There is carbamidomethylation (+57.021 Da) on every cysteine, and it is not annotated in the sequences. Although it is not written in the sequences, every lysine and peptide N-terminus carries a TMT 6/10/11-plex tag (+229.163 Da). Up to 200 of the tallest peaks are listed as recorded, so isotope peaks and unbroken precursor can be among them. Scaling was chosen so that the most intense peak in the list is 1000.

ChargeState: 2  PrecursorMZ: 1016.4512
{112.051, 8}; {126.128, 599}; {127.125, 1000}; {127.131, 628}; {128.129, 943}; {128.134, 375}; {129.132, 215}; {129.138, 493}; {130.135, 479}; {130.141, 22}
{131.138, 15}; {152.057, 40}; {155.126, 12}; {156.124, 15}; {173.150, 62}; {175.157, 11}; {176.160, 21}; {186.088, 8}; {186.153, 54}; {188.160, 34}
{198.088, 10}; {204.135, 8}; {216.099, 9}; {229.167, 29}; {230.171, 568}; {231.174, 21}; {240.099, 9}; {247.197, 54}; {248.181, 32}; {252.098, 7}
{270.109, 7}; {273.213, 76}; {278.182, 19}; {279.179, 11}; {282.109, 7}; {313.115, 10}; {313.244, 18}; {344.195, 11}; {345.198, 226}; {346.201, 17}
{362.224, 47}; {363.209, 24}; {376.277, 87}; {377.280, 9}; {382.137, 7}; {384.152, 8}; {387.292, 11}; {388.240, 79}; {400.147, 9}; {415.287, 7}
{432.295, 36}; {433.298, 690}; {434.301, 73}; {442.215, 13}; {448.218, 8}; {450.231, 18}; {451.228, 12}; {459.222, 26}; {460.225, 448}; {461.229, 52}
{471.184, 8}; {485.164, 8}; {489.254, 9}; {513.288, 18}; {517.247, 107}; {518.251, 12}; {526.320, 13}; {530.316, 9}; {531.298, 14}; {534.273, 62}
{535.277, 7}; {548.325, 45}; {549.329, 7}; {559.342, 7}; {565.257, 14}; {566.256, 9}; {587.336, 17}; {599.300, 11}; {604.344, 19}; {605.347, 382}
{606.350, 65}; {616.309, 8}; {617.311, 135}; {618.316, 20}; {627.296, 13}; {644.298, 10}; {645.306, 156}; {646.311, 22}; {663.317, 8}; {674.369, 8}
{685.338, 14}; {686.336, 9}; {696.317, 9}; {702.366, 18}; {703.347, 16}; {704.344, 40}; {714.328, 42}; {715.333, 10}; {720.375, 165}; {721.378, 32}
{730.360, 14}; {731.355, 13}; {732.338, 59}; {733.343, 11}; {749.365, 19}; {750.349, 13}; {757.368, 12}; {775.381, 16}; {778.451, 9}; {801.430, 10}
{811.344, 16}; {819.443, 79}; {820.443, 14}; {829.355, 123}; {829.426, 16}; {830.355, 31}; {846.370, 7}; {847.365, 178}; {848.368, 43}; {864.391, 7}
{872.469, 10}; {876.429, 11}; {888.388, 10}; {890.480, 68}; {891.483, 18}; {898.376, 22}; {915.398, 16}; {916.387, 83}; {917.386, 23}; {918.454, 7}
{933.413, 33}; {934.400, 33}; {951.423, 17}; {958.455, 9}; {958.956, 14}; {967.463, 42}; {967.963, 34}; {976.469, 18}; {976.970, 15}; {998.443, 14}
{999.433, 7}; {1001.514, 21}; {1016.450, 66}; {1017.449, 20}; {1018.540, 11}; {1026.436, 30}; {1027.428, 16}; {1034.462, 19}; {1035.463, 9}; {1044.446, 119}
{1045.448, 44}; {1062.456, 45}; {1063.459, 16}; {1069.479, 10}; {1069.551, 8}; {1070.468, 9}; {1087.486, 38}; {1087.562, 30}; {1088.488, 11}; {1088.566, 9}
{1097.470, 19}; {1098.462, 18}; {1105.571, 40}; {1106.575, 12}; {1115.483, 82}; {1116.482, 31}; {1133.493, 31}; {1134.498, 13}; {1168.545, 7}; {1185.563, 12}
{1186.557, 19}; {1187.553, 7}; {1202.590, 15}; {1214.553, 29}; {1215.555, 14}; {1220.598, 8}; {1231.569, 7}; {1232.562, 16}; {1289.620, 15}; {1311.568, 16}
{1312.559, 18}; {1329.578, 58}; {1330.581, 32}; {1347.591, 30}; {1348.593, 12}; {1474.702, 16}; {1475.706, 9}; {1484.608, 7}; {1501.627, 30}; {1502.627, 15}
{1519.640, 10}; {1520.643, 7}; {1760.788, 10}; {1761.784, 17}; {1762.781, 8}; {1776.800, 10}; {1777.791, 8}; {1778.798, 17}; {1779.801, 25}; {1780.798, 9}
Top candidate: DDGQSDS[Phospho]QAVDGDGK, very strong, 99%
Elemental formula: C72[13C]8H129N20[15N]2O37P | Precursor error: +2.1 ppm | Bond coverage: 14 of 14 | Source protein: Chromogranin-A (Chga, P26339) | Protein positions: 276-290 | Protein's organism: Mus musculus | Precursor neutral mass: 2030.888 Da
Fragment assignments: 126.13 [reporter ion] | 127.13 [reporter ion] | 127.13 [reporter ion] | 128.13 [reporter ion] | 128.13 [reporter ion] | 129.13 [reporter ion] | 129.14 [reporter ion] | 130.14 [reporter ion] | 130.14 [reporter ion] | 131.14 [reporter ion] | 186.09 [int GQ] | 198.09 [int QS-H2O] | 216.10 [int QS] | 230.17 [whole tag] | 231.17 [whole tag M+1] | 345.20 [b1] | 346.20 [b1 M+1] | 376.28 [y1] | 377.28 [y1 M+1] | 415.29 [y2-H2O] | 433.30 [y2] | 434.30 [y2 M+1] | 442.22 [b2-H2O] | 460.23 [b2] | 461.23 [b2 M+1] | 489.25 [a3] | 517.25 [b3] | 518.25 [b3 M+1] | 530.32 [y3-H2O] | 531.30 [y3-NH3] | 548.33 [y3] | 549.33 [y3 M+1] | 587.34 [y4-H2O] | 605.35 [y4] | 606.35 [y4 M+1] | 617.31 [a4] | 618.32 [a4 M+1] | 627.30 [b4-H2O] | 645.31 [b4] | 646.31 [b4 M+1] | 702.37 [y5-H2O] | 703.35 [y5-NH3] | 704.34 [a5] | 714.33 [b5-H2O] | 715.33 [b5-H2O M+1] | 720.38 [y5] | 721.38 [y5 M+1] | 732.34 [b5] | 733.34 [b5 M+1] | 801.43 [y6-H2O] | 819.44 [y6] | 820.44 [y6 M+1] | 829.36 [b6-H2O] | 830.36 [b6-H2O M+1] | 847.37 [b6] | 848.37 [b6 M+1] | 872.47 [y7-H2O] | 890.48 [y7] | 891.48 [y7 M+1] | 916.39 [b7-H3PO4] | 917.39 [b7-H3PO4 M+1] | 967.46 [p-H3PO4++] | 967.96 [p-H3PO4++ M+1] | 1001.51 [y8-NH3] | 1016.45 [p++] | 1018.54 [y8] | 1044.45 [b8-H3PO4] | 1045.45 [b8-H3PO4 M+1] | 1087.56 [y9-H3PO4] | 1088.57 [y9-H3PO4 M+1] | 1115.48 [b9-H3PO4] | 1116.48 [b9-H3PO4 M+1] | 1202.59 [y10-H3PO4] | 1214.55 [b10-H3PO4] | 1215.56 [b10-H3PO4 M+1] | 1289.62 [y11-H3PO4] | 1329.58 [b11-H3PO4] | 1330.58 [b11-H3PO4 M+1] | 1474.70 [y13-H3PO4] | 1475.71 [y13-H3PO4 M+1] | 1501.63 [b13-H3PO4] | 1502.63 [b13-H3PO4 M+1]

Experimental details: The sample material stems from Mus musculus.